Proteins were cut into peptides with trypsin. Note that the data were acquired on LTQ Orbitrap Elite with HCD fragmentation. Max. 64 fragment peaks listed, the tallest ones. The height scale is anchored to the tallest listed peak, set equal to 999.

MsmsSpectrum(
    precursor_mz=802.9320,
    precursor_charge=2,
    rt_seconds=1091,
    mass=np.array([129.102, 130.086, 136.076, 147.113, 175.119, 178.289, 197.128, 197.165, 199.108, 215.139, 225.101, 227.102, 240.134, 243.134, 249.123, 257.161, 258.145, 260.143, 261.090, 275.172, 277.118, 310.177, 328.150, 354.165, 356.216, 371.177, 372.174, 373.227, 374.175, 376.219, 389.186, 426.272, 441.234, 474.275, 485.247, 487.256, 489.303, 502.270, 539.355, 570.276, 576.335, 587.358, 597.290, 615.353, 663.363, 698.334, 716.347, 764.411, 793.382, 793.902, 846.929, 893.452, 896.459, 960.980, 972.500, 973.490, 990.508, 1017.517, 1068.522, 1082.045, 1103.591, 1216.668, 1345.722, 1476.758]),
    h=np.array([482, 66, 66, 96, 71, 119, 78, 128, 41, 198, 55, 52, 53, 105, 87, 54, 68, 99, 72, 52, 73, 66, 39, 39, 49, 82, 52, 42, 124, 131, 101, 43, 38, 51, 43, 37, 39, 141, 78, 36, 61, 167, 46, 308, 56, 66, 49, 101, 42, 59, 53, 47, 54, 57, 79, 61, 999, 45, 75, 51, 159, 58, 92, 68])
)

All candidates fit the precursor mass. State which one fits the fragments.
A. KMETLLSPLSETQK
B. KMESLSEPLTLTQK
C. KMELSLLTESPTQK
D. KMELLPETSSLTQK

D (KMELLPETSSLTQK). Matched ions (b and y): 8 for A, 9 for B, 10 for C and 17 for D.

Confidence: 99%
Labelled peaks: y1 = 147.113 | y2 = 275.172 | y3 = 376.219 | y4 = 489.303 | y5 = 576.335 | y6 = 663.363 | y7 = 764.411 | y8 = 893.452 | y9 = 990.508 | y10 = 1103.591 | y11 = 1216.668 | y12 = 1345.722 | y13 = 1476.758 | b2 = 260.143 | b3 = 389.186 | b4 = 502.270 | b5 = 615.353 | y1-H2O = 129.102 | y1-NH3 = 130.086 | y2-H2O = 257.161 | y2-NH3 = 258.145 | y9-H2O = 972.500 | y9-NH3 = 973.490 | b3-H2O = 371.177 | b4-NH3 = 485.247 | a4 = 474.275 | a5 = 587.358 | int LT-H2O = 197.128 | int PE-CO = 199.108 | int LT = 215.139 | int PE = 227.102 | int EL = 243.134 | int ME = 261.090 | int PET = 328.150 | int ELL = 356.216 | int MEL = 374.175 | int LPET = 441.234 | int MELL = 487.256